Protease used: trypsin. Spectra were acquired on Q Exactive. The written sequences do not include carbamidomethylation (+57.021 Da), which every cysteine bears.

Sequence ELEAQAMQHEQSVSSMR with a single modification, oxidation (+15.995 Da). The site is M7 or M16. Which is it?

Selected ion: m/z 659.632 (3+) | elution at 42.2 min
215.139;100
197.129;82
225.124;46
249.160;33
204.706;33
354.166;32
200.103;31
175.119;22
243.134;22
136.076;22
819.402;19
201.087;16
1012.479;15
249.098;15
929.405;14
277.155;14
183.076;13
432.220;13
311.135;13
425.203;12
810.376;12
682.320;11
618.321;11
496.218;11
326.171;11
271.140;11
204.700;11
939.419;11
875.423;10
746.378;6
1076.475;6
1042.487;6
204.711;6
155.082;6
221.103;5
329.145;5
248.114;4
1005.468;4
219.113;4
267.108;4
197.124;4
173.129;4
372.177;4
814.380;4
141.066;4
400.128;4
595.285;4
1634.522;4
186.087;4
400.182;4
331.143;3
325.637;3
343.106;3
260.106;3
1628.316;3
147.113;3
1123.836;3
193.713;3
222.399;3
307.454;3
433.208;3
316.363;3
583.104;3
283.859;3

Supporting ion data: y4 at 496.218, y6 at 682.320 and y7 at 810.376. Fit: M16, not M7. ELEAQAMQHEQSVSSM(ox)R, modified at M16.

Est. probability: 99%
Matched peaks: 175.12 (y1); 215.14 (a2); 225.12 (b2-H2O); 243.13 (b2); 271.14 (internal AQA); 311.14 (internal EAQ-H2O); 329.15 (internal EAQ); 331.14 (internal QAM); 354.17 (b3-H2O); 372.18 (b3); 400.18 (internal EAQA); 425.20 (b4-H2O); 432.22 (y4-CH4SO); 496.22 (y4); 595.29 (y5); 618.32 (y6-CH4SO); 682.32 (y6); 746.38 (y7-CH4SO); 810.38 (y7); 875.42 (y8-CH4SO); 939.42 (y8); 1012.48 (y9-CH4SO); 1076.48 (y9)